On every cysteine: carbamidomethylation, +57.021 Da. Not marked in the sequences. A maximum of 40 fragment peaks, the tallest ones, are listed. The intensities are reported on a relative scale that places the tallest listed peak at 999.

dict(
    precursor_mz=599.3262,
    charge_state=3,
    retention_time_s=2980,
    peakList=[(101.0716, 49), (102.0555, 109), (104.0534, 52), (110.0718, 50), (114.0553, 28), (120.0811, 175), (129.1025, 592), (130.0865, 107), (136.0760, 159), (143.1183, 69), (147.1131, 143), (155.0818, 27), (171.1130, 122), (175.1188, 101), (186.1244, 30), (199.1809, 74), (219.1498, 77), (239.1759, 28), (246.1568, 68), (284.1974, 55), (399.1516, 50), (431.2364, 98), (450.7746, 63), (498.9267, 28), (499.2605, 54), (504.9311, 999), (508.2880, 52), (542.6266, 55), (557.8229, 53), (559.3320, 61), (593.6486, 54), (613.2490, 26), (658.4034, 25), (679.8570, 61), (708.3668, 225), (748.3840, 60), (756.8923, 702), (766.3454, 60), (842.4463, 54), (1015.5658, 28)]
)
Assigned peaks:
mz,ion
102.06,E immonium
143.12,a2
171.11,b2
175.12,y1
284.20,b3
399.15,int PGDE
431.24,y5
450.77,y9++
504.93,y15+++
508.29,y10++
542.63,y16+++
557.82,y11++
559.33,y6
593.65,p-NH3+++
613.25,int PGDEVD
658.40,y7
679.86,y13++
708.37,y14++
748.38,y15-NH3++
756.89,y15++
1015.57,y10
Proposed peptides: {"LGLPGDEVDNKVKGAAGR": "99%"}
Modifications: none | Formula: C76H130N24O26 | Calculated monoisotopic mass: 1794.9588 Da | Precursor mass error: -1.1 ppm | Share of listed intensity explained: 62% | Cleavages seen: 11 of 17 | Protein: DNA-dependent protein kinase catalytic subunit (PRKDC, P78527) | Observed mass: 1794.957 Da | Order not shown by the fragments: L1-G2, D6-E7, N10-K11, G14-G17

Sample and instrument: This one is from Homo sapiens. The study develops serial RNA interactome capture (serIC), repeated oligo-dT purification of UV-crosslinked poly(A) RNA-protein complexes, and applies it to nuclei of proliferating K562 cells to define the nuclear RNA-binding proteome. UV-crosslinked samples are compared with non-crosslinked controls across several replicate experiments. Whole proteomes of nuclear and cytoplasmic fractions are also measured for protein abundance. Recorded for this sample: strain: K562; material: cytoplasmic fraction; extract: total protein; method: nanoLC-MS/MS Q Exactive Plus, data-dependent. Digestion protease: trypsin. Fragment ions were generated by HCD.